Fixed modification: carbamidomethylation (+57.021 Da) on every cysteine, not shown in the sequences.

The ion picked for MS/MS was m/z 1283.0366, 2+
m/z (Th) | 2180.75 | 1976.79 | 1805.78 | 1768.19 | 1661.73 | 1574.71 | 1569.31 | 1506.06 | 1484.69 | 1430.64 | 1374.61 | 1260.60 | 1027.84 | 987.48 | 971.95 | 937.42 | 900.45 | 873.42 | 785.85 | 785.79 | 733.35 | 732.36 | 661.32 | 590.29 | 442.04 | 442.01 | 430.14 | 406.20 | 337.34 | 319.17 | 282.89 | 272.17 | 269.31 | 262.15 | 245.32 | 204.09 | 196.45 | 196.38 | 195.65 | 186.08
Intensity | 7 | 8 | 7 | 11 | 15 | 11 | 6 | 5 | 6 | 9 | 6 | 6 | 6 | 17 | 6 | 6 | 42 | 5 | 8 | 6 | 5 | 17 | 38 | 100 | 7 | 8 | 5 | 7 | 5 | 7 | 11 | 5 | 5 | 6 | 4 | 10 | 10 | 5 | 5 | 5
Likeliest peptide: EEEGSGGGGGSSGSGGGGGGTSPAAAPSSGSR
Conf.: good
Mods: none | Formula: C96H153N35O48 | Monoisotopic mass: 2564.0607 Da | Error: -0.8 ppm | Explained intensity: 60% | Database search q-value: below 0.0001 | Observed mass: 2564.059 Da | Residues whose order the peaks leave open: E1-G9, G10-S11, G13-S14, G15-T21, P23-A24, P27-S28, S31-R32
Annotated peaks:
y2 262.15
y3 319.17
y4 406.20
y6 590.29
y7 661.32
y8 732.36
y10 900.45
y11 987.48
y18 1430.64
y20 1574.71
y21 1661.73
y23 1805.78

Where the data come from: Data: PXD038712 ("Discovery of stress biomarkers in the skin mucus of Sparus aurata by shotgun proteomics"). The sample was taken from Sparus aurata. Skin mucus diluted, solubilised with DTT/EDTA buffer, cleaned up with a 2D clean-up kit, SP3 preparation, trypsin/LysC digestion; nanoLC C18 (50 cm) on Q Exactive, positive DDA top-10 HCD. Recorded for this sample: material: skin mucus; treatment: hypoxia. The sample was digested using trypsin. MS used: Q Exactive.